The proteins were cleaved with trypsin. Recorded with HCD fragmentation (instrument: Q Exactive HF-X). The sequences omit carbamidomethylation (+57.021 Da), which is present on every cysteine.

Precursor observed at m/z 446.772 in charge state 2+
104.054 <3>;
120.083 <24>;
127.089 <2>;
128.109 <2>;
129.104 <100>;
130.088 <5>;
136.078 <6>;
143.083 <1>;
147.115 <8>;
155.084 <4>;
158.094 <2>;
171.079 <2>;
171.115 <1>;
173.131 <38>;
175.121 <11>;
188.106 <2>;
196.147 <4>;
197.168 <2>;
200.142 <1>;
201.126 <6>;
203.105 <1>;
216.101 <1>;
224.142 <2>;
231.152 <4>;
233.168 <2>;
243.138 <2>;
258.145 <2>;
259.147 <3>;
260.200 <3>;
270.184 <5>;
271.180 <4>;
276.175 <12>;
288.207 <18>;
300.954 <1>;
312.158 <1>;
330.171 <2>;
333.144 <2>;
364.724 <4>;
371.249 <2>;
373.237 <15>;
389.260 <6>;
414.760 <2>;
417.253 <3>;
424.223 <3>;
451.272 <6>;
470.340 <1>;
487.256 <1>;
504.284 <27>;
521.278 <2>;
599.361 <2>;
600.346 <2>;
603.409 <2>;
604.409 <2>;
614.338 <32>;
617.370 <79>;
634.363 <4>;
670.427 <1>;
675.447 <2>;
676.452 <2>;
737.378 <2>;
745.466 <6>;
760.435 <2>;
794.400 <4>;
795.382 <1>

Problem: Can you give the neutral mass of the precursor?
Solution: The calculation (m/z − 1.00728) × 2 returns 891.529 Da.

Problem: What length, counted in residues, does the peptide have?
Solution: Peptide length = 7 residues.

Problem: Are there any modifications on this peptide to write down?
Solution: No, none.

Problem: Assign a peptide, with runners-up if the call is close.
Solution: FKLSELR [confident, 99%]

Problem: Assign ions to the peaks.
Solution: 175.121 = y(1)+, 288.207 = y(2)+, 417.253 = y(3)+, 504.284 = y(4)+, 617.370 = y(5)+, 745.466 = y(6)+, 373.237 = y(6)++, 276.175 = b(2)+, 389.260 = b(3)+, 158.094 = y(1)-NH3+, 271.180 = y(2)-NH3+, 487.256 = y(4)-NH3+, 599.361 = y(5)-H2O+, 600.346 = y(5)-NH3+, 364.724 = y(6)-NH3++, 259.147 = b(2)-NH3+, 371.249 = b(3)-H2O+, 173.131 = LS-CO internal, 201.126 = LS internal, 243.138 = EL internal, 312.158 = LSE-H2O internal, 330.171 = LSE internal, 120.083 = imm. F